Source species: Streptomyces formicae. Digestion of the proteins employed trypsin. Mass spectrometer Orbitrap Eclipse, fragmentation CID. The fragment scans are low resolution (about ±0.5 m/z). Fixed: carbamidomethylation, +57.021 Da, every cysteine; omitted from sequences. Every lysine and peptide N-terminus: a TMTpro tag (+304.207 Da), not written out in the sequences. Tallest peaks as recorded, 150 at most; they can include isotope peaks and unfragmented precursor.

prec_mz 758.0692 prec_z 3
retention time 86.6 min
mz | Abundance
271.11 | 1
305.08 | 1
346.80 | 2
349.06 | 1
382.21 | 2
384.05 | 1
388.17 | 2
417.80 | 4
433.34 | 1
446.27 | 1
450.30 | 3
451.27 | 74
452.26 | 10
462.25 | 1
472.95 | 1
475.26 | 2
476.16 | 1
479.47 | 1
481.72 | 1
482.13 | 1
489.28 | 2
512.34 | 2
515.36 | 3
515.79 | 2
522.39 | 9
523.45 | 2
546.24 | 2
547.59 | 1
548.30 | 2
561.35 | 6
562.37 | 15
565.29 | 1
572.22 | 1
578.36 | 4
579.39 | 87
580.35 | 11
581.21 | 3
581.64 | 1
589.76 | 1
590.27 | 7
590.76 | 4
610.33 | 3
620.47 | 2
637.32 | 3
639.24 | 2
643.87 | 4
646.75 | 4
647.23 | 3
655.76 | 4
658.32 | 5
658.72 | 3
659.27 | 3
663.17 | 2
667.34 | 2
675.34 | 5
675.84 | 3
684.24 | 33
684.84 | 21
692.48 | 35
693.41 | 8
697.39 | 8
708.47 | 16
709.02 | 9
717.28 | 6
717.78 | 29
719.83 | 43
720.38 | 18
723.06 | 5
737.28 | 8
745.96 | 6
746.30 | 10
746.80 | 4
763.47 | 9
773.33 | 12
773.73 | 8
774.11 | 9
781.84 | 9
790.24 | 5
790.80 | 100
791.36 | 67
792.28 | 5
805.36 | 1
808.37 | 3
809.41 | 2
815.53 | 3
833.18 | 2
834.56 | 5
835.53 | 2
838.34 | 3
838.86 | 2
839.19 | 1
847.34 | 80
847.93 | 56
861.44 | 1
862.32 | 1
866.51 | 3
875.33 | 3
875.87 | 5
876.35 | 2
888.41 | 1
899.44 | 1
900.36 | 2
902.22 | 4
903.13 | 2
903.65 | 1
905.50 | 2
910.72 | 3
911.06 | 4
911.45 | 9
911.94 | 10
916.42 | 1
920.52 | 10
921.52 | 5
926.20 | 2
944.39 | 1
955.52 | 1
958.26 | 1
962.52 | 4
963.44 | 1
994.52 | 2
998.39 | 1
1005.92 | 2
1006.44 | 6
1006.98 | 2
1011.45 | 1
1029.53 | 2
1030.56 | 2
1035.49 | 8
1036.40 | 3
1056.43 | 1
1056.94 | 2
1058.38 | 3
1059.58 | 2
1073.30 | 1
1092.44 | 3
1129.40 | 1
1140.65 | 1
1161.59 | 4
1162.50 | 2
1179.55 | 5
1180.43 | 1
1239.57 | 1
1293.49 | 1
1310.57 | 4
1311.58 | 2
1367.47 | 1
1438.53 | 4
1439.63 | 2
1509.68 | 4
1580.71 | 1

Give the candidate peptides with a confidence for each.
FGTYFDGSMGAAALQK - very strong

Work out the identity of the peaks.
451.27 = y(1), 579.39 = y(2), 692.48 = y(3), 346.80 = y(3)^2+, 763.47 = y(4), 834.56 = y(5), 417.80 = y(5)^2+, 905.50 = y(6), 962.52 = y(7), 911.06 = y(15)^2+, 610.33 = b(3), 773.33 = b(4), 920.52 = b(5), 1035.49 = b(6), 1092.44 = b(7), 1179.55 = b(8), 590.27 = b(8)^2+, 1310.57 = b(9), 655.76 = b(9)^2+, 684.24 = b(10)^2+, 719.83 = b(11)^2+, 1509.68 = b(12), 790.80 = b(13)^2+, 847.34 = b(14)^2+, 911.94 = b(15)^2+, 561.35 = y(2)-H2O, 562.37 = y(2)-NH3, 746.30 = b(12)-H2O^2+, 781.84 = b(13)-H2O^2+, 580.35 = y(2) isotope, 693.41 = y(3) isotope, 835.53 = y(5) isotope, 921.52 = b(5) isotope, 963.44 = y(7) isotope, 1036.40 = b(6) isotope, 1180.43 = b(8) isotope, 1311.58 = b(9) isotope

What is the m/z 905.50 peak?
The ion y(6) gives the peak at m/z 905.50; it corresponds to the last 6 residues (AAALQK), charge 1+.

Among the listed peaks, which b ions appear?
b3, b4, b5, b6, b7, b8, b9, b10, b11, b12, b13, b14 and b15.

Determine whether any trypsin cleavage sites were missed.
None were missed.

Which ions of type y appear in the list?
y1, y2, y3, y4, y5, y6, y7 and y15.